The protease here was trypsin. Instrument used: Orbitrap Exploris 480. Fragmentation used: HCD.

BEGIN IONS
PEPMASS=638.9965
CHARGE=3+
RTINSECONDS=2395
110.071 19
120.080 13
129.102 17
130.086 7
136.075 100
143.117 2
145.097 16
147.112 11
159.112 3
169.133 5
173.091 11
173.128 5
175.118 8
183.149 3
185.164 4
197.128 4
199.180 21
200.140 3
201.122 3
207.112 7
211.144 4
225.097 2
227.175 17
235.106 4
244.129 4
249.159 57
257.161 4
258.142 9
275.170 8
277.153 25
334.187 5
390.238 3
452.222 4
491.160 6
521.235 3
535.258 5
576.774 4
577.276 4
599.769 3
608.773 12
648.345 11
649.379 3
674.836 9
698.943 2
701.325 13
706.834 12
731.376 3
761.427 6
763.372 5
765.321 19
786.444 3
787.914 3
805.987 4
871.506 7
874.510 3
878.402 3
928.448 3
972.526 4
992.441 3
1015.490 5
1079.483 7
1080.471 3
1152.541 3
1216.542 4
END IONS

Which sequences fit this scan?
YLILPVHSNIPM[+15.9949]MDQK (strong); else YLILPVHSNIPMM[+15.9949]DQK (very weak)

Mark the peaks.
* 136.075 = imm(Y)
* 249.159 = a2
* 277.153 = b2
* 199.180 = internal LI-CO
* 765.321 = y6
* 110.071 = imm(H)
* 129.102 = y1-H2O
* 227.175 = internal LI
* 701.325 = y6-CH4SO
* 608.773 = y10²⁺
* 706.834 = y12²⁺
* 147.112 = y1
* 648.345 = internal PVHSNI
* 258.142 = y2-NH3
* 674.836 = y12-CH4SO²⁺
* 275.170 = y2
* 1079.483 = y9
* 130.086 = y1-NH3
* 491.160 = internal PM[+15.9949]MD
* 535.258 = internal PVHSN
* 1015.490 = y9-CH4SO
* 169.133 = internal PV-CO
* 334.187 = internal PVH
* 763.372 = y13²⁺
* 577.276 = y10-CH4SO²⁺ iso1
* 257.161 = y2-H2O
* 197.128 = internal PV
* 452.222 = internal HSNI
* 576.774 = y10-CH4SO²⁺
* 1216.542 = y10
* 211.144 = internal LP
* 731.376 = y13-CH4SO²⁺
* 521.235 = y4
* 992.441 = y8
* 1152.541 = y10-CH4SO
* 183.149 = internal LP-CO
* 878.402 = y7
* 599.769 = y10-H2O²⁺
* 390.238 = b3
* 928.448 = y8-CH4SO
* 225.097 = internal HS

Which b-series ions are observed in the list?
b2 and b3.

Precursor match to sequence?
The error is -3.5 ppm, given a calculated m/z of 638.9987.

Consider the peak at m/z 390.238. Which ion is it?
The signal at m/z 390.238 corresponds to b3, namely the first 3 residues (YLI), charge 1+.